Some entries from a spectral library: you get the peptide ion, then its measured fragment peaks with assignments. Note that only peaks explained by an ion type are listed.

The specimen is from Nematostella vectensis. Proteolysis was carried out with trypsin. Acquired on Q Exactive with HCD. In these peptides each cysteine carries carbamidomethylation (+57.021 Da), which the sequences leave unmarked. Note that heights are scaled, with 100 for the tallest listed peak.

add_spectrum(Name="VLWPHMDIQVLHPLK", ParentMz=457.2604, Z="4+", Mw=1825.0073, ions=[(129.102,50,"y1-H2O"),(130.086,30,"y1-NH3"),(147.113,37,"y1"),(159.092,80,"immonium W"),(185.165,100,"a2"),(213.160,18,"b2"),(260.197,11,"y2"),(304.201,5,"y5 2+"),(350.218,63,"int. VLH"),(357.249,87,"y3"),(384.132,14,"int. HMD"),(444.250,5,"y11 3+"),(474.304,4,"y8 2+"),(476.299,26,"y4-H2O"),(476.598,5,"y12 3+"),(481.185,23,"int. PHMD"),(494.308,27,"y4"),(497.220,5,"int. HMDI"),(594.271,12,"int. PHMDI"),(607.393,22,"y5"),(665.865,20,"y11 2+"),(706.466,35,"y6"),(714.394,26,"y12 2+"),(722.330,10,"int. PHMDIQ"),(817.498,11,"y7-NH3"),(834.515,10,"y7"),(1062.626,4,"y9"),(1063.635,5,"y9 iso1"),(1193.670,12,"y10")])
Estimated probability: 0.99

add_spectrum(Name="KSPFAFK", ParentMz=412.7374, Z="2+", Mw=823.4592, ions=[(70.066,25,"immonium P"),(84.081,92,"immonium K-NH3"),(101.108,6,"a1"),(120.081,15,"immonium F"),(129.102,100,"y1-H2O"),(130.086,15,"y1-NH3"),(147.113,29,"y1"),(198.124,6,"b2-H2O"),(199.108,8,"b2-NH3"),(216.134,3,"b2"),(294.181,7,"y2"),(305.174,11,"y5 2+"),(316.165,9,"int. PFA"),(365.217,7,"y3"),(403.732,7,"precursor-H2O 2+"),(404.223,9,"precursor-NH3 2+"),(512.286,2,"y4"),(609.339,19,"y5"),(696.369,6,"y6")])
Estimated probability: 0.99

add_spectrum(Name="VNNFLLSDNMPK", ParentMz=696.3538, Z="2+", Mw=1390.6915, ions=[(104.053,6,"immonium M"),(120.081,33,"immonium F"),(129.102,68,"y1-H2O"),(130.086,17,"y1-NH3"),(147.113,36,"y1"),(173.129,20,"int. LS-CO"),(183.112,6,"int. LS-H2O"),(186.123,4,"a2"),(197.092,18,"b2-NH3"),(199.180,54,"int. LL-CO"),(201.123,7,"int. LS"),(214.119,72,"b2"),(226.155,16,"y2-H2O"),(227.175,12,"int. LL"),(229.094,25,"int. NN"),(234.124,23,"int. NF-CO"),(244.166,95,"y2"),(261.159,4,"int. FL"),(262.119,13,"int. NF"),(311.135,5,"b3-NH3"),(317.110,4,"int. SDN"),(328.161,53,"b3"),(375.202,25,"y3"),(376.161,20,"int. NNF"),(447.234,17,"a4"),(458.203,6,"b4-NH3"),(472.220,7,"y4-NH3"),(475.227,11,"b4"),(489.247,32,"y4"),(571.285,5,"b5-NH3"),(604.276,16,"y5"),(691.305,60,"y6"),(786.375,4,"y7-H2O"),(804.391,100,"y7"),(917.477,64,"y8"),(1064.537,23,"y9"),(1178.578,27,"y10")])
Estimated probability: 0.99

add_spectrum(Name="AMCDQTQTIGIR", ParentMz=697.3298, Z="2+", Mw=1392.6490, ions=[(101.071,26,"immonium Q"),(133.043,100,"immonium C(cam)"),(171.112,6,"int. IG"),(175.090,70,"a2"),(175.119,70,"y1"),(203.085,33,"b2"),(215.139,6,"int. TI"),(276.064,43,"int. CD"),(288.202,6,"y2"),(345.224,98,"y3"),(363.113,21,"b3"),(404.122,32,"int. CDQ"),(458.309,34,"y4"),(478.146,6,"b4"),(505.172,7,"int. CDQT"),(559.356,56,"y5"),(687.413,59,"y6"),(788.468,70,"y7"),(899.498,25,"y8-NH3"),(916.523,47,"y8"),(1031.551,56,"y9"),(1191.572,60,"y10")])
Estimated probability: 0.99

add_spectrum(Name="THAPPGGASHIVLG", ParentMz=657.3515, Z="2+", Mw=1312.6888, ions=[(110.071,26,"immonium H"),(141.102,2,"int. AP-CO"),(169.098,2,"int. AP"),(185.165,5,"int. IV-CO"),(189.123,4,"y2"),(209.103,3,"int. HA"),(211.119,3,"a2"),(213.160,7,"int. IV"),(221.104,2,"b2-H2O"),(239.114,100,"b2"),(251.150,2,"int. HI"),(292.139,10,"b3-H2O"),(310.151,93,"b3"),(380.192,3,"int. PPGGA"),(448.212,12,"b10-H2O 2+"),(457.217,43,"b10 2+"),(502.779,3,"y11 2+"),(513.759,26,"b11 2+"),(563.295,21,"b12 2+"),(619.833,2,"b13 2+"),(776.365,7,"b9"),(907.496,5,"y10"),(913.427,2,"b10"),(1004.551,42,"y11"),(1075.587,9,"y12")])
Estimated probability: 0.99